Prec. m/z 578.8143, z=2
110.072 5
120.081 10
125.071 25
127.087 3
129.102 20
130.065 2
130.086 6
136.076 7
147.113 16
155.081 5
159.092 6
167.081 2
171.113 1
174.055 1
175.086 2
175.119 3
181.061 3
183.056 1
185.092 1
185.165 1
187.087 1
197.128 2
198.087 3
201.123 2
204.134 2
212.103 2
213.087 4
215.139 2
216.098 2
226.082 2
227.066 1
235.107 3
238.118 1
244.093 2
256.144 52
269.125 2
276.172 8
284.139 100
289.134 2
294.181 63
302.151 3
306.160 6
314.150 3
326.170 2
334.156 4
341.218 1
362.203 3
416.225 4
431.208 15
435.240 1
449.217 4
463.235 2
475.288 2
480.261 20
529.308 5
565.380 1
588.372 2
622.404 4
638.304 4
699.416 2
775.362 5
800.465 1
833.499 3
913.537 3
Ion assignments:
- 147.113: y1+ +K
- 204.134: y2+ +G
- 362.203: y4+ +SA
- 475.288: y5+ +L
- 588.372: y6+ +L
- 913.537: y9+ +PDL
- 244.093: b2+ +QD
- 129.102: y1-H2O+
- 130.086: y1-NH3+
- 226.082: b2-H2O+
- 227.066: b2-NH3+
- 216.098: a2+
Likeliest peptide: QDPDLLLSAGK, fairly confident
Mods: none; Elemental formula: C50H85N13O18; Theoretical neutral mass: 1155.6136 Da; Matched intensity: 13%; Bonds covered: 6 of 10; Observed mass: 1155.614 Da; Stretches of unproven order: Q1-D2, P3-L5, S8-A9

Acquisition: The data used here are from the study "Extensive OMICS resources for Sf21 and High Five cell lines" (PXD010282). Species listed for the study: Spodoptera frugiperda and Trichoplusia ni. Sample details: strain: Sf21; material: cells; extract: tryptic peptides, high pH reversed-phase prefractionated; method: MaxQuant Andromeda peak list, HCD FTMS. Protease for the digest: trypsin. Fragment m/z values are singly charged equivalents where a charge could be assigned, and as recorded otherwise.